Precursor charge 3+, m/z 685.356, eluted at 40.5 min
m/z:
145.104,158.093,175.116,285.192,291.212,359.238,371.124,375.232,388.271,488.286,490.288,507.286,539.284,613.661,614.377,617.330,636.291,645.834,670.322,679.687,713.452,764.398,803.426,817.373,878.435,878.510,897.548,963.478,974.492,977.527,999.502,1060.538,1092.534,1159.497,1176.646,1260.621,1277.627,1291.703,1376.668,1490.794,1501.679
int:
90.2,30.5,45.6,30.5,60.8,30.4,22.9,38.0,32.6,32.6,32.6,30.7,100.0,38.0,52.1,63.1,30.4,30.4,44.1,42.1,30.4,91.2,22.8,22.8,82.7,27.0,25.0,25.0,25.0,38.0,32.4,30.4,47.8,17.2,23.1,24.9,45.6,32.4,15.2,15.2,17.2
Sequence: [+144.1021]-K[+144.1021]M[+15.9949]NVNADVNFEELAR, 98%
Formula: C82[13C]6H144N24[15N]2O28S
Matched intensity: 47%
Cleavages seen: 10 of 14
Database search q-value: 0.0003
Measured neutral mass: 2053.046 Da
Residues the ladder does not order: K1-N3, N5-A6, L13-A14
Annotated peaks:
175.116,y1
359.238,y3
488.286,y4
617.330,y5
764.398,y6
878.435,y7
1092.534,y9
1277.627,y11
1376.668,y12
539.284,b7++
1176.646,b8
645.834,b9++
158.093,y1-NH3
713.452,b4-CH4SO
1060.538,b7-NH3
679.687,prec-NH3+++

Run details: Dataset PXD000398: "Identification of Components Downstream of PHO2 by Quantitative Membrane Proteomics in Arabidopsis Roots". The sample is from Arabidopsis thaliana. Sample conditions: material: root; fraction: SCX fraction 48. Digest: trypsin. The instrument in this experiment was TripleTOF 5600.